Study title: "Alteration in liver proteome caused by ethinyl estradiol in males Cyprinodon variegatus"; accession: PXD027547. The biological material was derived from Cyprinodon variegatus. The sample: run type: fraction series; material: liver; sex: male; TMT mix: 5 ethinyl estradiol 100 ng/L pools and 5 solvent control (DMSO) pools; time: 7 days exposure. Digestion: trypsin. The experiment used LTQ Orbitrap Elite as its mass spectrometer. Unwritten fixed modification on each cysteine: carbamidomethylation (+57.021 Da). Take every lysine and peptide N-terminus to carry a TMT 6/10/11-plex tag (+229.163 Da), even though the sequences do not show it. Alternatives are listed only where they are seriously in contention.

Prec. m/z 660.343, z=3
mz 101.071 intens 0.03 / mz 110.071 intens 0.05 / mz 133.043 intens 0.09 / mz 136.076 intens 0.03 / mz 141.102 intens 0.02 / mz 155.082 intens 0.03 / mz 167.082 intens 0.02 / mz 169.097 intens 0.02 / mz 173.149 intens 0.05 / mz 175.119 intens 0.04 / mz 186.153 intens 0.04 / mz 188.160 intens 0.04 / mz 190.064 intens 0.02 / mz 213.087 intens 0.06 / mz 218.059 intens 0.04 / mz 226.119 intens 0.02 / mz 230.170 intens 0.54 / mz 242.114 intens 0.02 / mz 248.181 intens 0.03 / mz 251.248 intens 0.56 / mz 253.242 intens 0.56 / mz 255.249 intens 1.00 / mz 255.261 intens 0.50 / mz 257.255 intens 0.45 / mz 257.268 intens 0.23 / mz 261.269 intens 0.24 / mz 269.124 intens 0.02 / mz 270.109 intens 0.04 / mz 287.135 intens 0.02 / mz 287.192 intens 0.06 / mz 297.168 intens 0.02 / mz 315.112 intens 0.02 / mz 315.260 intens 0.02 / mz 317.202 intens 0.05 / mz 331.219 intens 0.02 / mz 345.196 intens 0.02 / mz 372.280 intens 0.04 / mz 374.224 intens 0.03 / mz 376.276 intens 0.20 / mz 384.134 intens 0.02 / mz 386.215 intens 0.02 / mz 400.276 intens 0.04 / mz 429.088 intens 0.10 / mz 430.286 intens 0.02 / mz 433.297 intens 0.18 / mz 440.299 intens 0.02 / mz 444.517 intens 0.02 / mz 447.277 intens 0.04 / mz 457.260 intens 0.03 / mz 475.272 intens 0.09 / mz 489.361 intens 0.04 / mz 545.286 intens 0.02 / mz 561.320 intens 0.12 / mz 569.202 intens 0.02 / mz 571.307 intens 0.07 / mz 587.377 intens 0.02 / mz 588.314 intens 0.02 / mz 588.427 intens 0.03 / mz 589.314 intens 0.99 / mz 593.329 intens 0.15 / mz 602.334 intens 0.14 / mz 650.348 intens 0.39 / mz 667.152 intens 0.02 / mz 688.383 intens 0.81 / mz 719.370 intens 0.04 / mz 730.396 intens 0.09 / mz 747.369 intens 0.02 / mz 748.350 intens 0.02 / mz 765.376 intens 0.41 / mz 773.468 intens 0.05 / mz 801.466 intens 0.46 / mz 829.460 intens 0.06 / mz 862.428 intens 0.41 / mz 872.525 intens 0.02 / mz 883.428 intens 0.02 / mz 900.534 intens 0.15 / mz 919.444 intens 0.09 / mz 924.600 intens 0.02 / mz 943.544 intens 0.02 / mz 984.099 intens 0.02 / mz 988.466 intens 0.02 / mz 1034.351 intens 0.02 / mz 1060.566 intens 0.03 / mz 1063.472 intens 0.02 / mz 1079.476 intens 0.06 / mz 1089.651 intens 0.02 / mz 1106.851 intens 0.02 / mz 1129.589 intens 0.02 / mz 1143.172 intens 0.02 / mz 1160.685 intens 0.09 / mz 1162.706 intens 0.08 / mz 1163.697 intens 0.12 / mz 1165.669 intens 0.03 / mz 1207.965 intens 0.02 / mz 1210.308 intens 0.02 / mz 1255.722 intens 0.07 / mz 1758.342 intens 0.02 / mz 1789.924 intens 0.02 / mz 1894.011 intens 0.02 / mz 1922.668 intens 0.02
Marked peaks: 376.276 (y1 +K), 433.297 (y2 +G), 593.329 (y3 +C), 297.168 (y3^2+), 650.348 (y4 +G), 765.376 (y5 +N[Deamidated]), 862.428 (y6 +P), 919.444 (y7 +G), 1079.476 (y8 +C), 317.202 (b1 +S), 374.224 (b2 +G), 475.272 (b3 +T), 589.314 (b4 +N), 688.383 (b5 +V), 801.466 (b6 +L), 900.534 (b7 +V), 1060.566 (b8 +C), 748.350 (y5-NH3), 457.260 (b3-H2O), 571.307 (b4-H2O), 447.277 (a3), 561.320 (a4), 773.468 (a6), 155.082 (GP internal), 190.064 (CG-CO internal), 213.087 (PN[Deamidated] internal), 218.059 (CG internal), 270.109 (GPN[Deamidated] internal), 315.112 (CGP internal), 133.043 (imm(C(cam))), 230.170 (intact tag)
Possible sequences: {"SGTNVLVCGPN[Deamidated]GCGK": "99%"}
PTMs: deamidation on N11
Elemental formula: C76[13C]8H141N21[15N]2O27S2
Calculated monoisotopic mass: 1978.0018 Da
Explained intensity: 50%
Protein match: ATP-binding cassette, sub-family D (ALD), member 3a (A0A3Q2CX80)
Measured neutral mass: 1978.007 Da